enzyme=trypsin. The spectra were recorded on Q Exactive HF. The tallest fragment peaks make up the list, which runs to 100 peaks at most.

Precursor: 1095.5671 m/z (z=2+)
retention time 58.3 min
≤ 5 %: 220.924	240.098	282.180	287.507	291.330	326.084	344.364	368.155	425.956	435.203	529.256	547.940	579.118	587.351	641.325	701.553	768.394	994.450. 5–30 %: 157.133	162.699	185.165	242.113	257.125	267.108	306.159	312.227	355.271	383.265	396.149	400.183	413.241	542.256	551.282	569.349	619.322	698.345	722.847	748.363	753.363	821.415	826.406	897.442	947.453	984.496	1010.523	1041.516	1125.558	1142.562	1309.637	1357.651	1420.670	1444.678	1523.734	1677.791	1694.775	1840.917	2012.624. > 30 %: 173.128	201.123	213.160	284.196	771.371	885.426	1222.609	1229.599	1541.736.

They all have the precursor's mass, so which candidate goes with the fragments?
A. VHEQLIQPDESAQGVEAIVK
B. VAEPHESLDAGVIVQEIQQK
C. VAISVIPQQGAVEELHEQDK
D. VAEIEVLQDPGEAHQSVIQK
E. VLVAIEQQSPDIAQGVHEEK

E
For the b and y ions, the match counts are 0 for A, 1 for B, 2 for C, 2 for D and 12 for E.

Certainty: very high
What each peak is: 542.256 y4+; 641.325 y5+ +V; 698.345 y6+ +G; 826.406 y7+ +Q; 897.442 y8+ +A; 1010.523 y9+ +I; 1125.558 y10+ +D; 1222.609 y11+ +P; 1309.637 y12+ +S; 213.160 b2+ +VL; 312.227 b3+ +V; 383.265 b4+ +A; 1420.670 y13-NH3+; 185.165 a2+; 355.271 a4+; 257.125 internal AQG; 284.196 internal LVA; 396.149 internal HEE; 413.241 internal VAIE